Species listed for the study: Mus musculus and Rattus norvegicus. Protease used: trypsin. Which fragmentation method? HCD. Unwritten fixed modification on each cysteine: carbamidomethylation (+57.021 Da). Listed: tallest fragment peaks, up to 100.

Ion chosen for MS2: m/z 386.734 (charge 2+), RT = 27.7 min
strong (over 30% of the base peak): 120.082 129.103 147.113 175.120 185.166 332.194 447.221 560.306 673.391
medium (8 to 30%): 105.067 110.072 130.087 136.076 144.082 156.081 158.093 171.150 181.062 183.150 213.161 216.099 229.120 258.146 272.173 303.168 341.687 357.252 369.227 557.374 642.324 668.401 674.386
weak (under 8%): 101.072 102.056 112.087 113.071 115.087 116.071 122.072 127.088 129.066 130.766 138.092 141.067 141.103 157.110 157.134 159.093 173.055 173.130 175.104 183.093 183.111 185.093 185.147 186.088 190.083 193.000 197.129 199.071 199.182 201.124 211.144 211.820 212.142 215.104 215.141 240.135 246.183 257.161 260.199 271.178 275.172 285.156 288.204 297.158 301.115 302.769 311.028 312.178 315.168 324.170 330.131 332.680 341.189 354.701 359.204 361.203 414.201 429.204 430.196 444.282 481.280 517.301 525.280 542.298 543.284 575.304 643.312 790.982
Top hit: VLLDGQK (firm, 99%)
Modified residues: none | Calculated mass: 771.4491 Da | Intensity explained: 44% | Observed mass: 771.453 Da | Residues whose order the peaks leave open: none
Ion assignments: {"185.166": "a2", "560.306": "y5", "129.103": "y1-H2O", "332.194": "y3", "147.113": "y1", "673.391": "y6", "447.221": "y4", "213.161": "b2", "130.087": "y1-NH3", "258.146": "y2-NH3", "414.201": "int. LDGQ", "101.072": "immonium Q", "257.161": "y2-H2O", "301.115": "int. DGQ", "542.298": "y5-H2O", "430.196": "y4-NH3", "315.168": "y3-NH3", "543.284": "y5-NH3", "275.172": "y2"}